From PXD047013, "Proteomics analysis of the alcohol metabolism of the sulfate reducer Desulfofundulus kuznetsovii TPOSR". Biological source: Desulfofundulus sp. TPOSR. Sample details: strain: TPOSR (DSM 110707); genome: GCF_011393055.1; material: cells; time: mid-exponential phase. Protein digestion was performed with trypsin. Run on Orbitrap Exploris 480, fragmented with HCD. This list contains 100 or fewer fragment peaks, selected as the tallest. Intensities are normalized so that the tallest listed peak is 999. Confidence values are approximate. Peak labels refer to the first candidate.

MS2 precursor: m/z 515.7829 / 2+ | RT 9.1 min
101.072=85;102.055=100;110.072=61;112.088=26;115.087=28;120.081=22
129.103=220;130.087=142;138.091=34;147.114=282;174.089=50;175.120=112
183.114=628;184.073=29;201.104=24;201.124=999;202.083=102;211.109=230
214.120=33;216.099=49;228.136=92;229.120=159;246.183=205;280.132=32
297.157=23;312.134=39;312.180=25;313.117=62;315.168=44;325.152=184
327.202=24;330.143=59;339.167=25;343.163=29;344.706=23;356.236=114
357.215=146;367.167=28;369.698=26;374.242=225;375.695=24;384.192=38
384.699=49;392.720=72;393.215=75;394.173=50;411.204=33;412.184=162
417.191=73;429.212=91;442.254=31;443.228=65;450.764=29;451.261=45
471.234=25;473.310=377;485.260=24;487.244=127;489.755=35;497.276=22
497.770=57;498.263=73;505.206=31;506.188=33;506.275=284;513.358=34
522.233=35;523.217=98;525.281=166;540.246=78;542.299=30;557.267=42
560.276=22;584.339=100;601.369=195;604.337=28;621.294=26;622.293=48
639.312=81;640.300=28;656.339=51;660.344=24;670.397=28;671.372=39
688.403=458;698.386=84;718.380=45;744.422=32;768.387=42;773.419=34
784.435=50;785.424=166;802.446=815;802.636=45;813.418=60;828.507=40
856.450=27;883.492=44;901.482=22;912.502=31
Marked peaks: 147.114 (y1 +K), 246.183 (y2 +V), 374.242 (y3 +Q), 473.310 (y4 +V), 601.369 (y5 +Q), 688.403 (y6 +S), 344.706 (y6²⁺), 802.446 (y7 +N), 451.261 (y8²⁺ +V), 229.120 (b2 +EV), 343.163 (b3 +N), 129.103 (y1-H2O), 130.087 (y1-NH3), 357.215 (y3-NH3), 584.339 (y5-NH3), 670.397 (y6-H2O), 671.372 (y6-NH3), 784.435 (y7-H2O), 785.424 (y7-NH3), 392.720 (y7-H2O²⁺), 393.215 (y7-NH3²⁺), 442.254 (y8-H2O²⁺), 211.109 (b2-H2O), 325.152 (b3-H2O), 412.184 (b4-H2O), 540.246 (b5-H2O), 639.312 (b6-H2O), 640.300 (b6-NH3), 102.055 (a1), 201.124 (a2), 315.168 (a3), 174.089 (internal NS-CO), 184.073 (internal NS-H2O), 202.083 (internal NS), 214.120 (internal VN), 216.099 (internal SQ), 228.136 (internal QV), 312.134 (internal NSQ-H2O), 327.202 (internal VQV), 330.143 (internal NSQ), 429.212 (internal VNSQ), 443.228 (internal SQVQ), 101.072 (Imm-Q)
Peptide call: EVNSQVQVK
Certainty: very high, 99%
Modified residues: none | Elemental formula: C43H75N13O16 | Error: +5.6 ppm | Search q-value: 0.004 | Measured neutral mass: 1029.551 Da | Specificity: one end was not made by the enzyme | Order taken from the database: none